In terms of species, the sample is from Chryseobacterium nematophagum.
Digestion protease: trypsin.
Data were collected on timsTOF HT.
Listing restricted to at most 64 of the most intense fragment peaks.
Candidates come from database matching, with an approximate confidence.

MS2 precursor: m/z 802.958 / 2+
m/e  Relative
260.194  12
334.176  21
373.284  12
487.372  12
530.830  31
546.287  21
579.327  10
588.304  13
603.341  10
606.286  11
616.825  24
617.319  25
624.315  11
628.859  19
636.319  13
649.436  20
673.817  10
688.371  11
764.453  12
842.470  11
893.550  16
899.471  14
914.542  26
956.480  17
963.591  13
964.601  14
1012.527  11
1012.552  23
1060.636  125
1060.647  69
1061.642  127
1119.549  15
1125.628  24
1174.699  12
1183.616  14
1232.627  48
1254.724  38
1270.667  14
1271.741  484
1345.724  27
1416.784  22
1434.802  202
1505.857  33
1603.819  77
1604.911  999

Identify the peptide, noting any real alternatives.
VAYPNPAKDYLIIK (confidence 0.99)

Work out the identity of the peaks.
  260.194 y2
  373.284 y3
  649.436 y5
  764.453 y6
  963.591 y8
  1060.636 y9
  530.830 y9^2
  1174.699 y10
  1271.741 y11
  1434.802 y12
  1505.857 y13
  334.176 b3
  956.480 b9
  1119.549 b10
  1232.627 b11
  616.825 b11^2
  1345.724 b12
  579.327 y10-17^2
  1254.724 y11-17
  1416.784 y12-18
  624.315 b6-18
  1604.911 parent
  688.371 internal PAKDYL
  964.601 y8 iso1
  1061.642 y9 iso1

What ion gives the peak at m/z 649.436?
The identity of the m/z 649.436 peak is y5: the last 5 residues (YLIIK), charge 1+.

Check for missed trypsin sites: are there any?
missed=1; after K8.

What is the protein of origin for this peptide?
T9SS C-terminal target domain-containing protein (D1632_06785, A0A3M7LBB1), residues 41 to 54; the same sequence is also encoded elsewhere (other genes: 1).

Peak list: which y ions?
y2, y3, y5, y6, y8, y9, y10, y11, y12 and y13.